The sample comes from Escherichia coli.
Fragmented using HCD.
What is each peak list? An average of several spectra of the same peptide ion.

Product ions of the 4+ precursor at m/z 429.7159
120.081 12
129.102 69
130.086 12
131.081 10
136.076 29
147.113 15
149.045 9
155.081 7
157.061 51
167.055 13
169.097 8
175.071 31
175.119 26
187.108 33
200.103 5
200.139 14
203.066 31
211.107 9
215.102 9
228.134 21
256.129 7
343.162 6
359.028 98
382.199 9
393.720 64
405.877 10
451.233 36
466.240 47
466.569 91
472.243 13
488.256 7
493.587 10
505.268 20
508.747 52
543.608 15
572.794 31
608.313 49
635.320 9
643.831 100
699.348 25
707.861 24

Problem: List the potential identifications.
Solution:
- SDVQAAKDDAARANQR [0.99]

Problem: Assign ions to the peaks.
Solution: 175.07: a2, 175.12: y1, 187.11: internal DV-CO, 200.10: internal QA, 200.14: internal AK, 203.07: b2, 215.10: internal DV, 228.13: internal VQ, 343.16: internal DVQ, 382.20: y10+++, 393.72: y7++, 405.88: y11+++, 451.23: y8++, 472.24: y13+++, 488.26: y4, 505.27: y14+++, 508.75: y9++, 543.61: y15+++, 572.79: y10++, 608.31: y11++, 635.32: y12-NH3++, 643.83: y12++, 699.35: y13-NH3++, 707.86: y13++